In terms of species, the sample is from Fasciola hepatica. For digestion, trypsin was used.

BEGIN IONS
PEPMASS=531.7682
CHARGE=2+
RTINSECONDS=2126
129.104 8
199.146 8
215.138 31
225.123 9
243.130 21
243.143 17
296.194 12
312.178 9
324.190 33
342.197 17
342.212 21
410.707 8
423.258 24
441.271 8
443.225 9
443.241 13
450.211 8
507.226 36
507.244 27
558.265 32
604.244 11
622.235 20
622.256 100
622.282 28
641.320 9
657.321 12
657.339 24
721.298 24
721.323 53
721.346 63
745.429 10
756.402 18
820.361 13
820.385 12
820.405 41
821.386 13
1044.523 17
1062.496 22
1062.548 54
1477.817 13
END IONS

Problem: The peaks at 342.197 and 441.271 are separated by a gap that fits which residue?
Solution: Peak-to-peak difference 99.074; matches valine (V), residue mass 99.068.

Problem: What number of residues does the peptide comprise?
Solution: A total of 10 residues.

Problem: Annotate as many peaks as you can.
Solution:
450.21: y4
507.23: y5
622.26: y6
721.32: y7
820.41: y8
410.71: y8++
243.13: b2
342.20: b3
441.27: b4
604.24: y6-H2O
225.12: b2-H2O
324.19: b3-H2O
423.26: b4-H2O
215.14: a2

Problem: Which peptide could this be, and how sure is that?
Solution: EIVVDGGM[Oxidation]AR
Assignment confidence: 99%

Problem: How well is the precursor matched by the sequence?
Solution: +4.0 ppm, based on a calculated m/z of 531.7660.

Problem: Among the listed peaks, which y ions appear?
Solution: y4, y5, y6, y7 and y8.